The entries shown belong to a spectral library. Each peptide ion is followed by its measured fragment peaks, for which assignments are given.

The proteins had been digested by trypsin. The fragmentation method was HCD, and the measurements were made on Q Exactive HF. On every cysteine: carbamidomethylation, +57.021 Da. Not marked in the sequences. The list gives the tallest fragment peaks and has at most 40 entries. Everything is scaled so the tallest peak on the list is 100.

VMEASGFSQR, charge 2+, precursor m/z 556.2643
104.05	12	imm(M)
119.08	4	?
127.09	4	?
129.10	5	?
136.08	5	?
141.10	10	?
155.12	64	?
169.10	13	?
175.12	12	y1
186.12	69	?
203.12	96	a2
208.95	22	?
214.12	17	?
231.12	42	b2
233.10	5	internal ME-CO
261.09	13	internal ME
262.09	4	?
262.14	13	?
302.07	5	?
302.11	9	?
332.13	5	internal MEA
343.16	4	?
360.16	17	b3
377.17	4	?
390.21	14	y3
425.21	5	?
492.19	14	?
537.28	9	y4
594.30	28	y5
605.27	11	?
681.33	45	y6
752.36	54	y7
768.34	21	?
769.36	4	?
849.41	16	?
863.40	13	y8-H2O
879.37	9	?
881.41	100	y8
897.39	26	?
1012.45	11	y9
Confidence: very strong

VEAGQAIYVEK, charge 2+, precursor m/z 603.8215
101.07	4	imm(Q)
102.06	7	imm(E)
108.72	2	?
129.07	3	internal AG
129.10	3	y1-H2O
130.09	3	y1-NH3
136.08	2	imm(Y)
147.11	7	y1
183.11	7	?
186.09	7	internal GQ
201.09	2	internal EA
201.10	3	?
201.12	98	a2
209.81	11	?
209.83	4	?
209.85	2	?
229.09	3	?
229.12	100	b2
257.12	10	internal AGQ
258.14	9	y2-H2O
276.16	10	y2
300.15	11	b3
302.07	4	?
302.11	3	?
328.16	7	internal AGQA
348.19	2	internal AIY
368.16	2	?
375.22	15	y3
392.18	2	internal YVE
439.19	3	?
441.24	4	?
538.29	35	y4
651.37	15	y5
722.41	35	y6
833.44	4	y7-NH3
850.46	7	y7
907.49	32	y8
978.53	89	y9
1089.56	2	y10-H2O
1107.58	14	?
Confidence: very strong

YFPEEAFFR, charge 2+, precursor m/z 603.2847
120.08	35	imm(F)
122.73	4	?
129.10	15	?
136.08	61	imm(Y)
137.54	4	?
157.13	7	?
175.12	7	y1
185.13	7	?
199.11	14	internal PE-CO
199.18	5	?
227.10	18	internal PE
283.14	81	a2
302.07	17	?
302.11	20	?
311.14	6	b2
448.22	64	y7(2+)
540.30	13	y4
631.71	4	?
669.33	34	y5
798.38	30	y6
895.43	100	y7
1228.99	5	?
Confidence: very strong

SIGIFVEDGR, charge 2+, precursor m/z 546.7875
120.08	100	imm(F)
129.10	37	?
130.09	8	?
136.08	30	?
143.12	13	?
147.11	17	?
161.22	6	?
173.13	59	a2
175.12	15	y1
178.64	7	?
185.17	9	?
199.18	14	?
201.12	32	b2
209.73	15	?
209.76	46	?
209.78	12	?
213.09	9	?
232.14	34	y2
244.14	8	?
244.16	12	?
258.14	36	b3
262.83	7	?
302.09	32	?
347.17	14	y3
361.20	35	?
367.20	9	?
393.73	8	?
394.23	13	?
442.28	15	?
521.32	13	?
537.29	9	?
575.28	10	y5
722.35	40	y6
733.38	11	?
827.10	7	?
861.26	10	?
892.45	39	y8
1097.35	9	?
Confidence: very strong